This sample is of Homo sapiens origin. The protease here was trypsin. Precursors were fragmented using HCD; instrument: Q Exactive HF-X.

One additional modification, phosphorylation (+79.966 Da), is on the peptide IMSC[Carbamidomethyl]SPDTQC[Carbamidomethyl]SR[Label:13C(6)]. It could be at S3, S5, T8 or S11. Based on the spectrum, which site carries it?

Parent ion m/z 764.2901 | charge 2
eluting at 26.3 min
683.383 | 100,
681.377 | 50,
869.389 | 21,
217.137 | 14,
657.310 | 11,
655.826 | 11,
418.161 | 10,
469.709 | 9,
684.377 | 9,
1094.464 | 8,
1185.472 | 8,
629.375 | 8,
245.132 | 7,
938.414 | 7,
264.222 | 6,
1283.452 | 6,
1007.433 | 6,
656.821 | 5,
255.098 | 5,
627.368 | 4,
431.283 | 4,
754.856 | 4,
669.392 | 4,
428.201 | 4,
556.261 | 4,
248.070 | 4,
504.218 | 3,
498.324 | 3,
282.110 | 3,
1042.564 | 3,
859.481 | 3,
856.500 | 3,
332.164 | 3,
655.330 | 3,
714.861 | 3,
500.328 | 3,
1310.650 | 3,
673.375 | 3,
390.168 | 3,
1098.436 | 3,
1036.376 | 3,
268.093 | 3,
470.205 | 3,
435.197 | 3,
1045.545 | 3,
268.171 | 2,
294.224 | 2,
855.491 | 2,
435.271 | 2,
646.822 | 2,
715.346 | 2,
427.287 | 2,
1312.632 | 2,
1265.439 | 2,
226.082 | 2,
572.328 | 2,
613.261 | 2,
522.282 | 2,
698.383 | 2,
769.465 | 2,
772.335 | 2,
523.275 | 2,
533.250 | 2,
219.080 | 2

The modification is assigned to S5: IMSC[Carbamidomethyl]S[Phospho]PDTQC[Carbamidomethyl]SR[Label:13C(6)]. Supporting ion data: b3+ at 332.164 and y8+ at 1036.376. Fit: S5, not S3. Putting the modification on S5 matches y7++ at 435.197, y5+ at 657.310 and y7+ at 869.389; putting it on T8 does not. Take y3+ at 428.201, y5+ at 657.310 and y7+ at 869.389: this evidence fits S5 and not S11.

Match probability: 99%
What each peak is:
- y7+, 869.389
- a2+, 217.137
- y5+, 657.310
- y8-H3PO4++, 469.709
- y10-H3PO4+, 1185.472
- b2+, 245.132
- y8-H3PO4+, 938.414
- y10+, 1283.452
- y3+, 428.201
- y4+, 556.261
- b3+, 332.164
- y9-H3PO4+, 1098.436
- y8+, 1036.376
- y7++, 435.197
- y2+, 268.171
- y10-H2O+, 1265.439
- y6+, 772.335